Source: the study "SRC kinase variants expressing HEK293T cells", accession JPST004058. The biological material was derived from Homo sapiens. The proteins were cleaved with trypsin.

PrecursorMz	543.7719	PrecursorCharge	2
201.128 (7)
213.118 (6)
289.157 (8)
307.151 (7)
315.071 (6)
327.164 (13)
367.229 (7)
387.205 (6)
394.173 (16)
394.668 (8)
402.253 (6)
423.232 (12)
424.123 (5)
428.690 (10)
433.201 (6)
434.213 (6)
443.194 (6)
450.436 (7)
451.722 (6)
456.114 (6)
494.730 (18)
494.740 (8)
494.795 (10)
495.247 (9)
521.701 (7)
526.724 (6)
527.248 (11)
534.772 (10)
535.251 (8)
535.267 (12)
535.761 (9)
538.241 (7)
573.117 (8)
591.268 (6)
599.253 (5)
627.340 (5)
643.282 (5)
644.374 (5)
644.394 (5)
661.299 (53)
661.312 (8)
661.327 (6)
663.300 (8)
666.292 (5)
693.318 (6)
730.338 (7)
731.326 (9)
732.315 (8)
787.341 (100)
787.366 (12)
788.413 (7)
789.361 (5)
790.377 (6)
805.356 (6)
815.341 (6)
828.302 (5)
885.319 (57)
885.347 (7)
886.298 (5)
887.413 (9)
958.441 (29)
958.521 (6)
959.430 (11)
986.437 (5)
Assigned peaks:
mz,ion
289.157,y2+
402.253,y3+
644.374,y5+
887.413,y6+
958.441,y7+
627.340,y5-NH3+
538.241,b4-H2O+
534.772,parent-H2O++
535.251,parent-NH3++
Potential peptides:
- KAY[Phospho]IEINR (prob. 0.90)
Modified residues: phosphorylation on Y3 | Elemental formula: C45H76N13O16P | Calculated monoisotopic mass: 1085.5271 Da | Share of listed intensity explained: 13% | Cleavages seen: 5 of 7 | Protein match: Zinc finger protein 638 (ZNF638, Q14966) | Taxon: Homo sapiens | Observed mass: 1085.529 Da | Residues whose order the peaks leave open: I4-E5, N7-R8